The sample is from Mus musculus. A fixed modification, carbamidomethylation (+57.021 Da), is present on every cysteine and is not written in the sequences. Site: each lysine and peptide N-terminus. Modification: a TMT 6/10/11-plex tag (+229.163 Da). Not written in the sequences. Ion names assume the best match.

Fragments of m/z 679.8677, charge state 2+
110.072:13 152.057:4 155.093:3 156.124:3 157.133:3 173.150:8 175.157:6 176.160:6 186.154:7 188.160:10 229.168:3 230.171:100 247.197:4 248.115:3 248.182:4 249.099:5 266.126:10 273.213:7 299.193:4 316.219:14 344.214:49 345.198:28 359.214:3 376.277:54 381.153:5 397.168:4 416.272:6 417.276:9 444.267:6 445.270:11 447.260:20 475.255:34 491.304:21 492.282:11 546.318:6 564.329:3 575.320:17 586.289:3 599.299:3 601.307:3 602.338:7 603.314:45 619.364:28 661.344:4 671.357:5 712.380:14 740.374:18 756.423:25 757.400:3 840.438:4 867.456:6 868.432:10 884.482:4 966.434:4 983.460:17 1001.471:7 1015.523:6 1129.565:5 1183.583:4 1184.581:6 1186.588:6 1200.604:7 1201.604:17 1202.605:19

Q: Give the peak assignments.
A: y1 (376.277); y2 (491.304); y3 (619.364); y4 (756.423); y5 (884.482); y6 (1015.523); b1 (344.214); b2 (475.255); b3 (603.314); b4 (740.374); b5 (868.432); b6 (983.460); y3-NH3 (602.338); y5-NH3 (867.456); b3-NH3 (586.289); b6-NH3 (966.434); a1 (316.219); a2 (447.260); a3 (575.320); a4 (712.380); a5 (840.438); p-NH3 2+ (671.357); internal-QH (266.126); internal-HQN[Deamidated] (381.153); internal-MQH (397.168); imm. H (110.072); whole tag (230.171)

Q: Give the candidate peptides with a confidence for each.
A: NMQHQN[Deamidated]K
Confidence: confident, 99%

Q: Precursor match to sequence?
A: The expected m/z is 679.8662, making the error +2.2 ppm.